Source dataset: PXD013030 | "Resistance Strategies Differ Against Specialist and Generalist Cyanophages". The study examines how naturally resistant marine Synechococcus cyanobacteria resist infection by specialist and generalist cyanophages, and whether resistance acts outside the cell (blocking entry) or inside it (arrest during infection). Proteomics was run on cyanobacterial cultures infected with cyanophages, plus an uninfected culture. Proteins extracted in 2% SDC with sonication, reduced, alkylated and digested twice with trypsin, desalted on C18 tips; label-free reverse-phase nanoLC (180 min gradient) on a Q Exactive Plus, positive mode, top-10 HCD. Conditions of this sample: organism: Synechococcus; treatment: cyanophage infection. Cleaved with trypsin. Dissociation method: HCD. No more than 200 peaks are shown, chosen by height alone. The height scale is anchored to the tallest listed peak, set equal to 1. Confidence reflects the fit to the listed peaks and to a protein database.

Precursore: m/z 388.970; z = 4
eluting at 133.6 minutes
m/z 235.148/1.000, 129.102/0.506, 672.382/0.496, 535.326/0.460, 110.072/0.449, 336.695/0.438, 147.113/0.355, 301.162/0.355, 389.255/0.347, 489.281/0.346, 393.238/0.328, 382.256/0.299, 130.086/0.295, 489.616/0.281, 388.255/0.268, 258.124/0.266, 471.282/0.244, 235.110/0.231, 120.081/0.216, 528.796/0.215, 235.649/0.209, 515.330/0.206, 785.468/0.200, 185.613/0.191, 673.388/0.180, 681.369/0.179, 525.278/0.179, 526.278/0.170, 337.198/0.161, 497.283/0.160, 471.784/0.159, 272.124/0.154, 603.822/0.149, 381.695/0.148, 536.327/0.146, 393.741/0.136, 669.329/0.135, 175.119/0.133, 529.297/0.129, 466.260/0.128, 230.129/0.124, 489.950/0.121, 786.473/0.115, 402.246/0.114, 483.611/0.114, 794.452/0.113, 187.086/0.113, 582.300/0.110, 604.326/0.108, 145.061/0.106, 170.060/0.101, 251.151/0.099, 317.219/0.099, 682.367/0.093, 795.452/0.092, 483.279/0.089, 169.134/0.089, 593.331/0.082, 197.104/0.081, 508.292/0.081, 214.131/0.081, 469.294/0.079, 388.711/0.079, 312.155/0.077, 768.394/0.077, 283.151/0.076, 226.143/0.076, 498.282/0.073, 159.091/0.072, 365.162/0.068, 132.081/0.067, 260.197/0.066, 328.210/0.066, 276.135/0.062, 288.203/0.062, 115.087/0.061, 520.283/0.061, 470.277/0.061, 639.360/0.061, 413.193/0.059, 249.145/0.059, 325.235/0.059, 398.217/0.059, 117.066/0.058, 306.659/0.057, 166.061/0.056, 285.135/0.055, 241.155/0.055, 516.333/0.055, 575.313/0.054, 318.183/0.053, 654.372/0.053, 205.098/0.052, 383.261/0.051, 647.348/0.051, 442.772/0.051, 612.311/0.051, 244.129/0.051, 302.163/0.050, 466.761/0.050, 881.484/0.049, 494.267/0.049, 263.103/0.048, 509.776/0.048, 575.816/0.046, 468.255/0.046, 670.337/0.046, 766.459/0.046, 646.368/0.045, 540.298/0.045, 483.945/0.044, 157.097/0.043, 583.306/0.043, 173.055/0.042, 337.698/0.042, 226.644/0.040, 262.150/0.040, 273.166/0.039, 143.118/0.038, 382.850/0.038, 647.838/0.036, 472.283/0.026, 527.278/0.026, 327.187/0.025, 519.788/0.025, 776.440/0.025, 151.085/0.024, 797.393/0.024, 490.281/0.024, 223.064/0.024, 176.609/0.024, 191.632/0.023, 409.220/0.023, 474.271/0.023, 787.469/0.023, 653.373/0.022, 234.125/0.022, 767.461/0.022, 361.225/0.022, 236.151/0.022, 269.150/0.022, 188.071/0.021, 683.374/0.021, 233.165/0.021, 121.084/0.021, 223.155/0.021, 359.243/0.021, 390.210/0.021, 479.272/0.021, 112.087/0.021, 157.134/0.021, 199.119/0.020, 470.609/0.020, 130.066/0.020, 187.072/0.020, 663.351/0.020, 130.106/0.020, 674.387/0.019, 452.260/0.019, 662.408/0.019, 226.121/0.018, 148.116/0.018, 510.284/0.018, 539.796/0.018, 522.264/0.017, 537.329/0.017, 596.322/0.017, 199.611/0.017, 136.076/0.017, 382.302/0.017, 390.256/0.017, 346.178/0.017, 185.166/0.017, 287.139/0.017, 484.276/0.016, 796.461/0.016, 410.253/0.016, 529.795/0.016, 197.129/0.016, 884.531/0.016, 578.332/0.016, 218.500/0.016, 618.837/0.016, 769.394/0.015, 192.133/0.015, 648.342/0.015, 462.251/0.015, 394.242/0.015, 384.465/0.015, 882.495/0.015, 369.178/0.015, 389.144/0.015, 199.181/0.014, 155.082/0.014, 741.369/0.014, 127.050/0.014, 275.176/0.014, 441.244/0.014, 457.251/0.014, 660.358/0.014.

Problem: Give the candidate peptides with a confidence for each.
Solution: SGRPVDGVIHFAGLK
Match probability: 0.99
Alternative assignments: n/a

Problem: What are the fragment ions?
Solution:
110.072  immonium H
112.087  immonium R-NH3
117.066  a2+
120.081  immonium F
121.084  immonium F isotope
127.050  b2-H2O+
129.102  y1-H2O+
130.086  y1-NH3+
130.106  y1-H2O+ isotope
145.061  b2+
147.113  y1+
148.116  y1+ isotope
151.085  b3++
157.097  int(GV)
169.134  int(PV-CO)
173.055  int(DG)
197.129  int(PV)
199.611  b4++
214.131  int(GR)
223.155  int(IH-CO)
249.145  b5++
251.151  int(IH)
260.197  y2+
272.124  int(VDG)
273.166  a3+
276.135  int(FAG)
283.151  b3-H2O+
285.135  int(HF)
301.162  b3+
302.163  b3+ isotope
306.659  b6++
312.155  int(PVD)
317.219  y3+
336.695  y6++
337.198  y6++ isotope
337.698  y6++ 2nd isotope
369.178  int(PVDG)
384.465  p-H2O++++
393.238  y7++
393.741  y7++ isotope
394.242  y7++ 2nd isotope
398.217  b4+
410.253  int(GRPV)
413.193  int(HFAG)
441.244  b9++
442.772  y8++
468.255  int(RPVD)
470.277  y13+++
470.609  y13+++ isotope
471.282  y9++
471.784  y9++ isotope
472.283  y9++ 2nd isotope
479.272  b5-H2O+
489.281  y14+++
489.616  y14+++ isotope
489.950  y14+++ 2nd isotope
490.281  y14+++ 3rd isotope
497.283  b5+
498.282  b5+ isotope
509.776  b10++
519.788  y10-H2O++
520.283  y10-NH3++
528.796  y10++
529.297  y10++ isotope
529.795  y10++ 2nd isotope
535.326  y5+
536.327  y5+ isotope
537.329  y5+ 2nd isotope
578.332  y11++
612.311  b6+
669.329  b7+
670.337  b7+ isotope
672.382  y6+
673.388  y6+ isotope
674.387  y6+ 2nd isotope
768.394  b8+
769.394  b8+ isotope
785.468  y7+
786.473  y7+ isotope
787.469  y7+ 2nd isotope
881.484  b9+
882.495  b9+ isotope
884.531  y8+

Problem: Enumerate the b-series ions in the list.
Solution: b2, b3, b4, b5, b6, b7, b8, b9 and b10.